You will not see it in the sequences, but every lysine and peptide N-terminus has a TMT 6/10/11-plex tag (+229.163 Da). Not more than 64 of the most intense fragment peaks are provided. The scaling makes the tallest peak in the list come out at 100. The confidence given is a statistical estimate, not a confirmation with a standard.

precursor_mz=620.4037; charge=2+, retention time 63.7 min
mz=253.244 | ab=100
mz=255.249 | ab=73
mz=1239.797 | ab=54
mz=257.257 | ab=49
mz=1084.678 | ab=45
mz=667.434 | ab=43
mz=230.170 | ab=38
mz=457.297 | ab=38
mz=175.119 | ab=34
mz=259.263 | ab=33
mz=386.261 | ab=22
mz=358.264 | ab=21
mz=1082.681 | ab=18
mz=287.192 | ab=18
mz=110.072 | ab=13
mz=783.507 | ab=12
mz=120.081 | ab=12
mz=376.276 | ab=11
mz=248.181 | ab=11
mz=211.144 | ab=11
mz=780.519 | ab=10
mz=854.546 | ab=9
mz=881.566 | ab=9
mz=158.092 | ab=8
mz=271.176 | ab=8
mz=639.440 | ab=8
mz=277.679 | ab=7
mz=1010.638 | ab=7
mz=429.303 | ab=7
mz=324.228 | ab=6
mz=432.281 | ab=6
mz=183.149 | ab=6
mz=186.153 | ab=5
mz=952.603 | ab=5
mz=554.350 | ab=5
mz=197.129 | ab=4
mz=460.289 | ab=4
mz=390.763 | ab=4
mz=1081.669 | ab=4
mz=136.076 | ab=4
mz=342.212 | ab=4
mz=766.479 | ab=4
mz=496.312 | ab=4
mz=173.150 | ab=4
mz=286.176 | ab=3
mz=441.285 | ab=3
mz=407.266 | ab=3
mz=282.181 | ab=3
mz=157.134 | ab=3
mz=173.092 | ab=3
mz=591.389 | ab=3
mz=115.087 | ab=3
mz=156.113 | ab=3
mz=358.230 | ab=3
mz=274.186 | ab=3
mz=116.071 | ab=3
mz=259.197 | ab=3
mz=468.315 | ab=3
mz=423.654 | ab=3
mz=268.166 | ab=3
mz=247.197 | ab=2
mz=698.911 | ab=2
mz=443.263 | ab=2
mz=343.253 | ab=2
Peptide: GVAPLLTALR 0.99
Modified residues: only the fixed ones
Formula: C54[13C]4H103N14[15N]O14
Monoisotopic mass: 1238.7913 Da
Share of listed intensity explained: 45%
Bonds covered: 9 of 9
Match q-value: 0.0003
From protein: COP9 signalosome complex subunit 3 (KIW84_012181, A0A9D5BGX5)
Location: 122-131
Assignments: {"prec+": 1239.797, "b5+": 667.434, "tag ion": 230.170, "b3+": 457.297, "y1+": 175.119, "b2+": 386.261, "a2+": 358.264, "b1+": 287.192, "y7+": 783.507, "b6+": 780.519, "y8+": 854.546, "b7+": 881.566, "y1-NH3+": 158.092, "y2-NH3+": 271.176, "a5+": 639.440, "a3+": 429.303, "internal-PLL": 324.228, "b8+": 952.603, "b4+": 554.350, "y4+": 460.289, "y3-NH3+": 342.212, "y7-NH3+": 766.479, "internal-PLLTA": 496.312, "internal-LTA": 286.176, "internal-APL": 282.181, "a1+": 259.197, "internal-VAP": 268.166, "y4-NH3+": 443.263}

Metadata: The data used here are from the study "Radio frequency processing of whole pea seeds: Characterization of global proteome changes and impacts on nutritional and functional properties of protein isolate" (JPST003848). Organism(s): Lathyrus oleraceus subsp. oleraceus. Sample conditions: material: seed protein isolate. Protein digestion was performed with trypsin. Which instrument? Q Exactive.